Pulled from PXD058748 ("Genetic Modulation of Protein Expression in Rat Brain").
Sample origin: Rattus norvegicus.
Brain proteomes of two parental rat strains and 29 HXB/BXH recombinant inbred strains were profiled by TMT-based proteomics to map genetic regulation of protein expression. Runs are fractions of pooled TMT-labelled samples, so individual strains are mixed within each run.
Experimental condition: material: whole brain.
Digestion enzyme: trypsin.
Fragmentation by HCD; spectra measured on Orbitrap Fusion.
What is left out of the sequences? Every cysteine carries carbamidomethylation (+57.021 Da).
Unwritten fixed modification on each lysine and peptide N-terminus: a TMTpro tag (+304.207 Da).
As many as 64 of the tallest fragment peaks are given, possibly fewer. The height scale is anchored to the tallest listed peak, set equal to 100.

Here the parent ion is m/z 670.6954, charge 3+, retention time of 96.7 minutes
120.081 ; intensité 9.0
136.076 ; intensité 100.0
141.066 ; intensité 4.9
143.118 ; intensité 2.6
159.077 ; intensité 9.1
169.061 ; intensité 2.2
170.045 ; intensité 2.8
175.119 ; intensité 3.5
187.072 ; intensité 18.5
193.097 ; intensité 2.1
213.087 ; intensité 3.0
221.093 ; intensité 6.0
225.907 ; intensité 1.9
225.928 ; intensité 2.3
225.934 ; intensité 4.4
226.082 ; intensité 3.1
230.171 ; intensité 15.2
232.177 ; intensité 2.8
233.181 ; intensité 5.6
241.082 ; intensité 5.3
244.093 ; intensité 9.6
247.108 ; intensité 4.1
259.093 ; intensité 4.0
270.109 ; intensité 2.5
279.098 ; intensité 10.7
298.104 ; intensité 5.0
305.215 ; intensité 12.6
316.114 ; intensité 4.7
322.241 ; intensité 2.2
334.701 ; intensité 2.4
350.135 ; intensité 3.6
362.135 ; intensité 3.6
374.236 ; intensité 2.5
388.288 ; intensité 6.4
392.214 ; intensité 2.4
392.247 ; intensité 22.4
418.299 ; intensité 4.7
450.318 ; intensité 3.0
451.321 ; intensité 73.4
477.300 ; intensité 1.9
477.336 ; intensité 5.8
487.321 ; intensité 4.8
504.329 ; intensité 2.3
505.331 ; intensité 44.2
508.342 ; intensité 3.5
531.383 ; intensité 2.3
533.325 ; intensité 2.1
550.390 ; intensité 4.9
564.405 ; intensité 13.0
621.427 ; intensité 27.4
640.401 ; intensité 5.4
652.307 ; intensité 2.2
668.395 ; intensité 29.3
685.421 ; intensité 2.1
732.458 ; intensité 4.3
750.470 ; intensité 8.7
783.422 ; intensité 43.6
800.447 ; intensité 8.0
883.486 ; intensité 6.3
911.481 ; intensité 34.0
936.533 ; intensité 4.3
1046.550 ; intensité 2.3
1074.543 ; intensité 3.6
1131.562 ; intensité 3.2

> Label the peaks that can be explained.
451.321 is y1+, 564.405 is y2+, 621.427 is y3+, 750.470 is y4+, 936.533 is y6+, 392.247 is b1+, 505.331 is b2+, 668.395 is b3+, 783.422 is b4+, 911.481 is b5+, 1074.543 is b6+, 1131.562 is b7+, 732.458 is y4-H2O+, 487.321 is b2-H2O+, 477.336 is a2+, 640.401 is a3+, 883.486 is a5+, 1046.550 is a6+, 159.077 is int(GE-CO), 169.061 is int(GE-H2O), 187.072 is int(GE), 193.097 is int(YG-CO), 221.093 is int(YG), 241.082 is int(EE-H2O), 244.093 is int(DQ), 259.093 is int(EE), 279.098 is int(YD), 298.104 is int(GEE-H2O), 316.114 is int(GEE), 350.135 is int(YGE), 136.076 is imm. Y, 305.215 is tag ion

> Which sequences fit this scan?
SLYDQYGEEGLK
Reliability: 99%
Also possible: none

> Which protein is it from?
DnaJ heat shock protein family (Hsp40) member B5 (Dnajb5, A0A0G2K9H9), residues 134 to 145.